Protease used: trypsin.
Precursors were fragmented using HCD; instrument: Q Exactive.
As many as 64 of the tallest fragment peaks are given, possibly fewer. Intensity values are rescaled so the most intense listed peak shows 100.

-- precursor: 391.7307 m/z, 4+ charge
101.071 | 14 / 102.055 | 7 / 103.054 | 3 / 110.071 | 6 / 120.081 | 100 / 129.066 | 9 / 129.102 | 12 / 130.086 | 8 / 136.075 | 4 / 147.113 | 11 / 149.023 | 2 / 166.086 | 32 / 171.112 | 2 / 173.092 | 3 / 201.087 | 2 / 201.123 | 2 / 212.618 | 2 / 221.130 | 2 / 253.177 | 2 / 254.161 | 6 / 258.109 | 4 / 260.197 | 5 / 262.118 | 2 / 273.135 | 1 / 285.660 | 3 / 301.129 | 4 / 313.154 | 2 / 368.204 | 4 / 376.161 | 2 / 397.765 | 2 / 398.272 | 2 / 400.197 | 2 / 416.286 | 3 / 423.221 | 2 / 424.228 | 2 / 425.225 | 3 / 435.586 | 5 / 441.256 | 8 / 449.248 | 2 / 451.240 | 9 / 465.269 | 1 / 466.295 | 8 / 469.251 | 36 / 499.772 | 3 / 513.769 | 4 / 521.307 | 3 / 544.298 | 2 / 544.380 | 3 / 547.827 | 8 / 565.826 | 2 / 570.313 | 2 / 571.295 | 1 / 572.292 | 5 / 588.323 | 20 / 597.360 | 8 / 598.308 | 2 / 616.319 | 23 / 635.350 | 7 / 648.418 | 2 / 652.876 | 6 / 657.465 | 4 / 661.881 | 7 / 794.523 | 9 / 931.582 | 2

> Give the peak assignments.
147.113 is y1 +K | 260.197 is y2 +I | 416.286 is y4 +GV | 544.380 is y5 +K | 657.465 is y6 +L | 794.523 is y7 +H | 397.765 is y7++ | 931.582 is y8 +H | 466.295 is y8++ | 547.827 is y9++ +Y | 597.360 is y10++ +V | 661.881 is y11++ +E | 465.269 is y12+++ +A | 171.112 is b2 +IG | 129.102 is y1-H2O | 130.086 is y1-NH3 | 652.876 is y11-H2O++ | 258.109 is internal-GAE | 400.197 is internal-VYH | 102.055 is imm E | 110.071 is imm H | 136.075 is imm Y

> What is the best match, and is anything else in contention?
IGAEVYHHLKGVIK (secure)

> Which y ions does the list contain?
y1, y2, y4, y5, y6, y7, y8, y9, y10, y11 and y12.

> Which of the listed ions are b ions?
b2.